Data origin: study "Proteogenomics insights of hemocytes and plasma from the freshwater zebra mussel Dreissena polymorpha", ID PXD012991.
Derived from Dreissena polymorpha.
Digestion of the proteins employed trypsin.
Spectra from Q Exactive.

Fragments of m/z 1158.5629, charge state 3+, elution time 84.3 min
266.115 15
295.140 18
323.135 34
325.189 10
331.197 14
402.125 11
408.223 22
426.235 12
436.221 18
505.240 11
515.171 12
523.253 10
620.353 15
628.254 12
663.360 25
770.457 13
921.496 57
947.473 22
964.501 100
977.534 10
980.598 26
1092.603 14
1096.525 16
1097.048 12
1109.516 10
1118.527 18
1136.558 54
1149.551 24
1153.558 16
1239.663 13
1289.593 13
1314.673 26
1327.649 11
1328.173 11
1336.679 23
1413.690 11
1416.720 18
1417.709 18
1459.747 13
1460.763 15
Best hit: EGPGLSM[+15.9949]NPLLLTLE[+43.9898]DDSDGYFKPGFPYKGR [25%]
Neutral mass: 3472.667 Da
Fragment matches: 620.353 y5 | 921.496 y8 | 1416.720 y12 | 1118.527 y19^2 | 1336.679 y23^2 | 1109.516 y19-H2O^2 | 1327.649 y23-H2O^2 | 1328.173 y23-NH3^2 | 266.115 b3-H2O | 323.135 b4-H2O | 436.221 b5-H2O | 523.253 b6-H2O | 325.189 int NPL